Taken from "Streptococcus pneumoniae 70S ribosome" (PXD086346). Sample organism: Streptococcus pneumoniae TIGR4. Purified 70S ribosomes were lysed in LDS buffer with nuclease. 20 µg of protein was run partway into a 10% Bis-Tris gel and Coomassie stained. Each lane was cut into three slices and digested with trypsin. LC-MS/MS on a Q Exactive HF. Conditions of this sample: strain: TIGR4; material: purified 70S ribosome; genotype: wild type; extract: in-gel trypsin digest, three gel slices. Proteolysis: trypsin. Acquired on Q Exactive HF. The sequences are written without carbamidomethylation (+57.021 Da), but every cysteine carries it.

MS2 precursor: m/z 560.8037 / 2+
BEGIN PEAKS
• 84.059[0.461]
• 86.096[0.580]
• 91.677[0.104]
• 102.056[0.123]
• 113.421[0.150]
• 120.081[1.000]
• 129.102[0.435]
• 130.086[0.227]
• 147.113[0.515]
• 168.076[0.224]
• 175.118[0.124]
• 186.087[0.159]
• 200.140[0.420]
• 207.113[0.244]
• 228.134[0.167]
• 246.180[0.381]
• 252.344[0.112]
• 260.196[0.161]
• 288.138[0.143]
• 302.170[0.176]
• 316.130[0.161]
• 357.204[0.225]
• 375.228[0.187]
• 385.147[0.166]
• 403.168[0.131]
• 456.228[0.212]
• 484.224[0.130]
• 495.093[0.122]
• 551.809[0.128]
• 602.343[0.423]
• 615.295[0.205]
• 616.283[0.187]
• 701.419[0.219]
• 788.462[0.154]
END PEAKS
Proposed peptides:
* QGFSVNIEVK 99%
Cleavages seen: 7 of 9; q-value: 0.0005; Protein: Uncharacterized protein (SP_0785, A0A0H2UPI5); Organism: Streptococcus pneumoniae; Neutral mass: 1119.593 Da
Fragment ions: 86.096 = imm(L/I), 102.056 = imm(E), 120.081 = imm(F), 129.102 = y1-H2O, 130.086 = y1-NH3, 147.113 = y1, 168.076 = b2-H2O, 186.087 = b2, 200.140 = internal NI-CO, 228.134 = internal NI, 246.180 = y2, 316.130 = b3-NH3, 375.228 = y3, 403.168 = b4-NH3, 551.809 = precursor-H2O++, 602.343 = y5, 615.295 = b6-H2O, 616.283 = b6-NH3, 701.419 = y6, 788.462 = y7